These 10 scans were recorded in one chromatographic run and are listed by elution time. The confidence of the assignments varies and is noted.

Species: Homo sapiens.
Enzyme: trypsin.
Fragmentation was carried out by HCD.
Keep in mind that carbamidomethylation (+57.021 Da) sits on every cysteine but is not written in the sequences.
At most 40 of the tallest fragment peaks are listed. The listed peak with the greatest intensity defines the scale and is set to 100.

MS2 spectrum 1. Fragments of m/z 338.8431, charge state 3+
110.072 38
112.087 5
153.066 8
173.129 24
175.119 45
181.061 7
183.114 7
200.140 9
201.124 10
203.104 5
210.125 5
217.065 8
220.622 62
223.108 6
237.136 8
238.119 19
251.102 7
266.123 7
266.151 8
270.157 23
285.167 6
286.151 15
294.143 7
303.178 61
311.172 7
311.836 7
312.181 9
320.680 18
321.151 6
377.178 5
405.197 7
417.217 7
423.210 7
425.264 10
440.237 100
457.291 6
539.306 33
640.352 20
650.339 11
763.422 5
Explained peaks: y1 175.119, y2 303.178, y3 440.237, y3++ 220.622, y4 539.306, y4++ 270.157, y5 640.352, y5++ 320.680, y2-H2O 285.167, y2-NH3 286.151, y3-NH3 423.210, b3-CH4SO 311.172, TV-CO internal 173.129, TV-H2O internal 183.114, TV internal 201.124, VH internal 237.136, HQ internal 266.123, immonium H 110.072, immonium R-NH3 112.087
Shortlist:
1. M[Oxidation]NLTVHQR: 0.80
2. [Carbamyl]-SPFTVHQR: 0.10
Observed mass: 1013.507 Da

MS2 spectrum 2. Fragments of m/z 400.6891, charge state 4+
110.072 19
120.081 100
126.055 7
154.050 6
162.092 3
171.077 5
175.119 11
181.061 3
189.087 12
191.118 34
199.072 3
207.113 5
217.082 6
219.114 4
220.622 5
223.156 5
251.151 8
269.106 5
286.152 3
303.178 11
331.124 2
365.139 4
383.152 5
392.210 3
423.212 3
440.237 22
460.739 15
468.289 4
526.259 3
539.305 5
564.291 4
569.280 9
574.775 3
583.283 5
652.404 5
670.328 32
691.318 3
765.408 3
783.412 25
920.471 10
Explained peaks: y1 175.119, y2 303.178, y3 440.237, y3++ 220.622, y4 569.280, y5 670.328, y6 783.412, y6++ 392.210, y7 920.471, y7++ 460.739, y8++ 526.259, y9++ 583.283, y11++ 691.318, b2 219.114, y2-NH3 286.152, y3-NH3 423.212, y6-H2O 765.408, a2 191.118, SQ[Deamidated]-CO internal 189.087, SQ[Deamidated]-H2O internal 199.072, SQ[Deamidated] internal 217.082, HL-CO internal 223.156, HL internal 251.151, MH internal 269.106, SQ[Deamidated]N internal 331.124, NMH internal 383.152, immonium H 110.072, immonium F 120.081
Shortlist:
1. AFSQ[Deamidated]NMHLTEHQR: 0.90
2. AFSQN[Deamidated]MHLTEHQR: 0.05
Modifications: deamidation on Q4; Calculated monoisotopic mass: 1598.7260 Da; Source protein: Endothelial zinc finger protein induced by tumor necrosis factor alpha (ZNF71, Q9NQZ8); Position in protein: 278-290; Observed mass: 1598.727 Da

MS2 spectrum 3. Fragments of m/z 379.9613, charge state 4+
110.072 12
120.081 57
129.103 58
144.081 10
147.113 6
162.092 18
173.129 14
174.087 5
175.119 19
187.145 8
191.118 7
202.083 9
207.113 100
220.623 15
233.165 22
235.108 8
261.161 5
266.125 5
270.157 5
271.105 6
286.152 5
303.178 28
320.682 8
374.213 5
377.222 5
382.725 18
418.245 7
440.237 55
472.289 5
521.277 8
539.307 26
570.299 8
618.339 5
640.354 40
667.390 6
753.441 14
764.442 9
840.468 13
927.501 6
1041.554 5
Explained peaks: y1 175.119, y2 303.178, y3 440.237, y3++ 220.623, y4 539.307, y4++ 270.157, y5 640.354, y5++ 320.682, y6 753.441, y6++ 377.222, y7 840.468, y8 927.501, y9 1041.554, y9++ 521.277, b2 235.108, y2-NH3 286.152, a2 207.113, NS-CO internal 174.087, NS internal 202.083, FI-CO internal 233.165, FI internal 261.161, HQ internal 266.125, immonium H 110.072, immonium F 120.081
Shortlist:
1. SFIKNSSLTVHQR: 0.99
Modifications: none; Calculated monoisotopic mass: 1515.8158 Da; Source protein: Endothelial zinc finger protein induced by tumor necrosis factor alpha (ZNF71, Q9NQZ8); Position in protein: 446-458; Observed mass: 1515.816 Da

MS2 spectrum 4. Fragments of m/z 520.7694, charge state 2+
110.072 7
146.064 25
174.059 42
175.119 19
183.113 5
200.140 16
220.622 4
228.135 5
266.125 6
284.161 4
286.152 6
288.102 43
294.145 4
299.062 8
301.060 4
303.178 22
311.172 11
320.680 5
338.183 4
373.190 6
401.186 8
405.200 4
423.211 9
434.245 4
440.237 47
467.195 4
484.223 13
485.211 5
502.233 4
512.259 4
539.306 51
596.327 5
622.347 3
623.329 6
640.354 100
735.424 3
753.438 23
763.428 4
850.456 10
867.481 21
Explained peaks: y1 175.119, y2 303.178, y3 440.237, y4 539.306, y5 640.354, y5++ 320.680, y6 753.438, y7 867.481, y7++ 434.245, b1 174.059, b2 288.102, b3 401.186, b4 502.233, y2-NH3 286.152, y3-NH3 423.211, y5-H2O 622.347, y5-NH3 623.329, y6-H2O 735.424, y7-NH3 850.456, b4-H2O 484.223, b4-NH3 485.211, a1 146.064, a3 373.190, p-NH3++ 512.259, NL-CO internal 200.140, NL internal 228.135, HQ internal 266.125, TVH internal 338.183, immonium H 110.072
Shortlist:
1. [Acetyl]-MNLTVHQR: 0.99
Modifications: acetylation on the N-terminus; Calculated monoisotopic mass: 1039.5233 Da; Observed mass: 1039.524 Da

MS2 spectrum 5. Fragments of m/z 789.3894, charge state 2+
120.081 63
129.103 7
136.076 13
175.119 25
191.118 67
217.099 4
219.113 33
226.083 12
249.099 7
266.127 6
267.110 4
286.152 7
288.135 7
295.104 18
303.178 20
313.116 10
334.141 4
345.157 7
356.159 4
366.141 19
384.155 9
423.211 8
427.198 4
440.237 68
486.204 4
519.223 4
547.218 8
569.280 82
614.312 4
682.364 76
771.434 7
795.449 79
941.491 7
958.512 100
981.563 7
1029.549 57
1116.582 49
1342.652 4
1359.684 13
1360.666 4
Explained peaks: y1 175.119, y2 303.178, y3 440.237, y4 569.280, b2 219.113, y2-NH3 286.152, y3-NH3 423.211, y11-NH3 1342.652, b3-H2O 288.135, a2 191.118, HQ internal 266.127, Q[Deamidated]H internal 267.110, immonium F 120.081, immonium Y 136.076
Shortlist:
1. AFSQIAYLDQ[Deamidated]HQR: 0.90
Modifications: deamidation on Q10; Calculated monoisotopic mass: 1576.7634 Da; Source protein: Zinc finger protein 583 (ZNF583, Q96ND8); Position in protein: 416-428; Observed mass: 1576.764 Da

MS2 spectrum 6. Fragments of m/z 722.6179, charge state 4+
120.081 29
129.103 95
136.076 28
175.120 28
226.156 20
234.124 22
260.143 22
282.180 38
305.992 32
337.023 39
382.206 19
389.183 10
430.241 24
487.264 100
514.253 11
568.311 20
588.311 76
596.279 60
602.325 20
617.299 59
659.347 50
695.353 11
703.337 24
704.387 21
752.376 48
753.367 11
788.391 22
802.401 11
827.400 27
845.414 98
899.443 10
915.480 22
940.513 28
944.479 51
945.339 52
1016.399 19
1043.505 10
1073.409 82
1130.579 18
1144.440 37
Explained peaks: y1 175.120, y4 430.241, y5 487.264, y6 588.311, y7 659.347, y8 788.391, y9 845.414, y10 944.479, y12 1130.579, b2 260.143, b3 389.183, b5 617.299, y9-H2O 827.400, PK internal 226.156, PKNDI internal 568.311
Shortlist:
1. MKELDPKNDISEDKLSVVGEATGGPTR isolated at M+1: 0.80
2. MKELDPKN[Deamidated]DISEDKLSVVGEATGGPTR: 0.10
Source protein: Endothelial zinc finger protein induced by tumor necrosis factor alpha (ZNF71, Q9NQZ8); Position in protein: 1-27; Observed mass: 2886.442 Da (M+1 peak)

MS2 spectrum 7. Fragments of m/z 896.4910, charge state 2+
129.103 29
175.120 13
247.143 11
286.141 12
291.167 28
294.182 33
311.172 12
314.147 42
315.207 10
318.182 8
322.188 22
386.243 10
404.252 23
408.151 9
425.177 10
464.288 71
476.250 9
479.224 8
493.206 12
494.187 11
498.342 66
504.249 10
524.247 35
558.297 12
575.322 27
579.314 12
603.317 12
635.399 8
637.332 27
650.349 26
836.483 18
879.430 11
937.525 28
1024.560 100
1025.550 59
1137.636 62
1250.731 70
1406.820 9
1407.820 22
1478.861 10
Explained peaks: y1 175.120, y4 498.342, y5 635.399, y7 836.483, y8 937.525, y9 1024.560, y10 1137.636, y11 1250.731, y13 1406.820, b3 314.147, b5-NH3 425.177, b6-NH3 524.247, b7-NH3 637.332, y13 M+1 1407.820
Shortlist:
1. NAQAGVLISTNSHPILR isolated at M+1: 0.45
2. N[Deamidated]AQAGVLISTNSHPILR: 0.40
3. NAQ[Deamidated]AGVLISTNSHPILR: 0.05
Source protein: F-box only protein 11 (FBXO11, Q86XK2); Position in protein: 753-769; Observed mass: 1790.967 Da (M+1 peak)

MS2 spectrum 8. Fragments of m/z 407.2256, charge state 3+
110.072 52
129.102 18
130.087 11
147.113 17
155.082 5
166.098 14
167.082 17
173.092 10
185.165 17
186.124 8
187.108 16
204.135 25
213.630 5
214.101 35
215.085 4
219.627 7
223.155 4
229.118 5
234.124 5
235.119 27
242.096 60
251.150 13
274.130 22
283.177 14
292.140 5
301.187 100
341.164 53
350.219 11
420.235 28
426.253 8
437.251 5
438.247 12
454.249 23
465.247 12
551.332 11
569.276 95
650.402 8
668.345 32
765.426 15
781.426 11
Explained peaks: y1 147.113, y2 204.135, y3 301.187, y4 438.247, y4++ 219.627, y5 551.332, y6 650.402, y7 765.426, y1-H2O 129.102, y1-NH3 130.087, y2-H2O 186.124, y2-NH3 187.108, y3-H2O 283.177, y4-H2O 420.235, a2 215.085, HPG internal 292.140, VLH internal 350.219, DVLH internal 465.247, immonium H 110.072
Shortlist:
1. [Gln->pyro-Glu]-QMVIDVLHPGK: 0.90
Modifications: cyclisation to pyroglutamate on the N-terminus; Calculated monoisotopic mass: 1218.6431 Da; Source protein: Small ribosomal subunit protein eS24 (RPS24, P62847); Position in protein: 22-32; Observed mass: 1218.655 Da

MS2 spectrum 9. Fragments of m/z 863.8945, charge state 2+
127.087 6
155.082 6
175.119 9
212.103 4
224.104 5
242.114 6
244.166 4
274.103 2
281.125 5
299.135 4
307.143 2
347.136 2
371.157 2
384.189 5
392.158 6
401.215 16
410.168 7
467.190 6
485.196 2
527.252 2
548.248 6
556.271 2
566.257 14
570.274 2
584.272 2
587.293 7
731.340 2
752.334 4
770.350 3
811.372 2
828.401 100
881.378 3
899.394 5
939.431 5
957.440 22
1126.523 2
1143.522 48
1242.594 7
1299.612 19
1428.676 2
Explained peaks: y1 175.119, y3 401.215, y4 587.293, y6 731.340, y7 828.401, y8 957.440, y9 1143.522, y10 1242.594, y11 1299.612, b2 155.082, b3 212.103, b4 299.135, b6 485.196, b7 584.272, b8 770.350, b9 899.394, y3-NH3 384.189, y4-NH3 570.274, y7-NH3 811.372, y8-H2O 939.431, b4-H2O 281.125, b5-H2O 410.168, b6-H2O 467.190, b7-H2O 566.257, b8-H2O 752.334, b9-H2O 881.378, a2 127.087, a7 556.271, PGS-H2O internal 224.104, PGS internal 242.114, GSE internal 274.103, PGSE internal 371.157
Shortlist:
1. GPGSEGVWEPGSWPER: 0.99
Modifications: none; Calculated monoisotopic mass: 1725.7747 Da; Source protein: Endothelial zinc finger protein induced by tumor necrosis factor alpha (ZNF71, Q9NQZ8); Position in protein: 32-47; Observed mass: 1725.774 Da

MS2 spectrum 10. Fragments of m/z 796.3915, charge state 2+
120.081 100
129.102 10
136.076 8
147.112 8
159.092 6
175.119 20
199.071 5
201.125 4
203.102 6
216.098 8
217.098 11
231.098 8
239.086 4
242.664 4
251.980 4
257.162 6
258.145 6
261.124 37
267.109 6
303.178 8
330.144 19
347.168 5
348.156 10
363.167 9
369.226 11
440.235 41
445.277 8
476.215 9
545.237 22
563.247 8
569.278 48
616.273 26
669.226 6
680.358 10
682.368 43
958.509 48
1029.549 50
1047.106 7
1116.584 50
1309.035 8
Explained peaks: y1 175.119, y2 303.178, y3 440.235, y4 569.278, y5 682.368, y7 958.509, y8 1029.549, y9 1116.584, b2 261.124, b3 348.156, b4 476.215, b5 563.247, b3-H2O 330.144, b5-H2O 545.237, b6-H2O 616.273, SQ internal 216.098, EH internal 267.109, FSQ internal 363.167, immonium F 120.081, immonium Y 136.076
Shortlist:
1. [Acetyl]-AFSQSAYLIEHQR: 0.90
Modifications: acetylation on the N-terminus; Calculated monoisotopic mass: 1590.7791 Da; Observed mass: 1590.768 Da